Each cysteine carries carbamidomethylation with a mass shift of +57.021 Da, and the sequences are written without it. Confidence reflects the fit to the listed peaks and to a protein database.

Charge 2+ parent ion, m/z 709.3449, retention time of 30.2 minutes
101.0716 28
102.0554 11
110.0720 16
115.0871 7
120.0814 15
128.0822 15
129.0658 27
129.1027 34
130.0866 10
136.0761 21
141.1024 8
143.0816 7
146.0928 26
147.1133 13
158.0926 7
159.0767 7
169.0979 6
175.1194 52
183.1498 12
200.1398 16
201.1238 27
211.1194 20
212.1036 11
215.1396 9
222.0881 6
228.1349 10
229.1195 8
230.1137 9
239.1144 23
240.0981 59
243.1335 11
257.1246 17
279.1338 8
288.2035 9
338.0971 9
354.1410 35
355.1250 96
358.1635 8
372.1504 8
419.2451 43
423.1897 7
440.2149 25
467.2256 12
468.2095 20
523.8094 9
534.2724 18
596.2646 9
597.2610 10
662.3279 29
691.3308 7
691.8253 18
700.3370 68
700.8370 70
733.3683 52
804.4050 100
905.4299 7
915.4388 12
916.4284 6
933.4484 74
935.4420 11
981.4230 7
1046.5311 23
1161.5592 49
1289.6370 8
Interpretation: QQDLEAAQDMIR
Reliability: 0.99
Next best: n/a
Modified residues: none; Molecular formula: C57H96N18O22S; Monoisotopic mass: 1416.6667 Da; Precursor mass error: +6.0 ppm; Matched intensity: 72%; Bond coverage: 10 of 11; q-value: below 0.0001; Neutral mass: 1416.675 Da; Order not fixed by the main ion series: none
Assignments:
y7: 804.4050
b3-NH3: 355.1250
y8: 933.4484
prec-H2O²⁺ M+1: 700.8370
prec-H2O²⁺: 700.3370
b2-NH3: 240.0981
y1: 175.1194
y6: 733.3683
y10: 1161.5592
y3: 419.2451
b3-H2O: 354.1410
y5: 662.3279
a1: 101.0716
int(DL-CO): 201.1238
b2-H2O: 239.1144
y9: 1046.5311
b4-NH3: 468.2095
y4: 534.2724
b2: 257.1246
y8-H2O: 915.4388
y8²⁺: 467.2256
int(LE): 243.1335
Imm-E: 102.0554
y2: 288.2035
int(LE-CO): 215.1396
b5-H2O: 596.2646
int(DLE): 358.1635
b3: 372.1504
int(DL): 229.1195
int(AA-CO): 115.0871
int(AA): 143.0816
b9-H2O: 981.4230
y1-NH3: 158.0926
y8-NH3: 916.4284

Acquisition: The proteins had been digested by trypsin. Instrument of acquisition: Q Exactive HF.